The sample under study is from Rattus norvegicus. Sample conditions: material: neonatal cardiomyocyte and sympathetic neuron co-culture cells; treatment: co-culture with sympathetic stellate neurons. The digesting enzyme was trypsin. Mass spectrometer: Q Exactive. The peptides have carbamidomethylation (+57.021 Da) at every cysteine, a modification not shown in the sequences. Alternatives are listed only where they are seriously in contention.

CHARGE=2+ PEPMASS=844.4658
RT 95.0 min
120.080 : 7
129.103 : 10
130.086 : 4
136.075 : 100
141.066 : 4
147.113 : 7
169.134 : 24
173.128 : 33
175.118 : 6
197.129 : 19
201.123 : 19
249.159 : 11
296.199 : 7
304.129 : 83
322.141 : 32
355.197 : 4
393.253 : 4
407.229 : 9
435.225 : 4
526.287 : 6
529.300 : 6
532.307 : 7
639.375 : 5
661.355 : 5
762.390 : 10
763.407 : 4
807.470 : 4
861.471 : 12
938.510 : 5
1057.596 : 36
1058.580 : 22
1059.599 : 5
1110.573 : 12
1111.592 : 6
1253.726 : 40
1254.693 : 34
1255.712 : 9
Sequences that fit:
- GTYIPVPVVTELQSGK: very strong
PTMs: none | Mass error: -1.3 ppm | Species: Rattus norvegicus | Observed mass: 1686.917 Da
Peaks accounted for: 129.103 is y1-H2O, 130.086 is y1-NH3, 136.075 is Y immonium, 141.066 is b2-H2O, 147.113 is y1, 169.134 is int(PV-CO), 173.128 is int(VT-CO), 197.129 is int(PV), 201.123 is int(VT), 296.199 is int(VPV), 304.129 is b3-H2O, 322.141 is b3, 393.253 is int(PVPV), 407.229 is a4, 435.225 is b4, 526.287 is int(PVVTE), 529.300 is y10++, 532.307 is y5, 639.375 is int(PVVTEL), 661.355 is y6, 861.471 is y8, 1057.596 is y10, 1253.726 is y12